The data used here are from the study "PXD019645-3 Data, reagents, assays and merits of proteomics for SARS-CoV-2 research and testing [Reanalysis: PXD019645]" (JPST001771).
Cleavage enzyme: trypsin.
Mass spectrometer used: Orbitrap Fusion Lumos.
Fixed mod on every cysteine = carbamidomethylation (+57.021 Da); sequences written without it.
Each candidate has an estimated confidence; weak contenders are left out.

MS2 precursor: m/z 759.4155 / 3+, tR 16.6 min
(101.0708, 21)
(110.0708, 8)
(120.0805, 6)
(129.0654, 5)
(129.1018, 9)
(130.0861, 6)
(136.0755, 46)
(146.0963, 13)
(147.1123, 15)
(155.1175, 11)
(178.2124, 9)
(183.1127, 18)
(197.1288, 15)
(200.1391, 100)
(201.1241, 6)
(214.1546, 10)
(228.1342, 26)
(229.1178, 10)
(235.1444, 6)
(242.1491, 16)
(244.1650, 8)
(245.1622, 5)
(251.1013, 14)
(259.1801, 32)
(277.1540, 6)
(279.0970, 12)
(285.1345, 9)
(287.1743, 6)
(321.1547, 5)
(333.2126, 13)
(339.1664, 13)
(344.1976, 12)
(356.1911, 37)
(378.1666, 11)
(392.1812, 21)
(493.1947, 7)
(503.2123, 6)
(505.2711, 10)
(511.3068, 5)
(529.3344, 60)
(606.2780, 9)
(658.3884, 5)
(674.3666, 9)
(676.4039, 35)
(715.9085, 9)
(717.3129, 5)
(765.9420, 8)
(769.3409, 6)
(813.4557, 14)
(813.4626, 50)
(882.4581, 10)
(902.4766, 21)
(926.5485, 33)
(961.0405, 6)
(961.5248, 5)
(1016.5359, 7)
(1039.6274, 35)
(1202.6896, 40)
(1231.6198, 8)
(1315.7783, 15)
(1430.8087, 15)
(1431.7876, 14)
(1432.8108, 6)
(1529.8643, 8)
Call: NLQLDYVDLYLIHFPVSVK
Reliability: very strong, 99%
Modified residues: none | Molecular formula: C109H166N24O29 | Calculated monoisotopic mass: 2275.2253 Da | Error: -0.3 ppm | Matched intensity: 76% | Observed mass: 2275.225 Da
Peak labels:
(101.0708, 21) = immonium Q
(110.0708, 8) = immonium H
(120.0805, 6) = immonium F
(129.0654, 5) = ?
(129.1018, 9) = y1-18
(130.0861, 6) = y1-17
(136.0755, 46) = immonium Y
(146.0963, 13) = ?
(147.1123, 15) = y1
(155.1175, 11) = ?
(178.2124, 9) = ?
(183.1127, 18) = ?
(197.1288, 15) = int(PV)
(200.1391, 100) = a2
(201.1241, 6) = int(LD-28)
(214.1546, 10) = int(LQ-28)
(228.1342, 26) = b2
(229.1178, 10) = int(LD)
(235.1444, 6) = ?
(242.1491, 16) = int(LQ)
(244.1650, 8) = ?
(245.1622, 5) = ?
(251.1013, 14) = int(DY-28)
(259.1801, 32) = ?
(277.1540, 6) = int(LY)
(279.0970, 12) = int(DY)
(285.1345, 9) = int(HF)
(287.1743, 6) = ?
(321.1547, 5) = ?
(333.2126, 13) = y3
(339.1664, 13) = b3-17
(344.1976, 12) = int(FPV)
(356.1911, 37) = b3
(378.1666, 11) = int(DYV)
(392.1812, 21) = int(LDY)
(493.1947, 7) = int(DYVD)
(503.2123, 6) = ?
(505.2711, 10) = ?
(511.3068, 5) = y9-18^2
(529.3344, 60) = y5
(606.2780, 9) = ?
(658.3884, 5) = y11^2
(674.3666, 9) = ?
(676.4039, 35) = y6
(715.9085, 9) = y12^2
(717.3129, 5) = ?
(765.9420, 8) = ?
(769.3409, 6) = ?
(813.4557, 14) = ?
(813.4626, 50) = y7
(882.4581, 10) = ?
(902.4766, 21) = ?
(926.5485, 33) = y8
(961.0405, 6) = y16^2
(961.5248, 5) = ?
(1016.5359, 7) = y17-17^2
(1039.6274, 35) = y9
(1202.6896, 40) = y10
(1231.6198, 8) = ?
(1315.7783, 15) = y11
(1430.8087, 15) = y12
(1431.7876, 14) = ?
(1432.8108, 6) = ?
(1529.8643, 8) = y13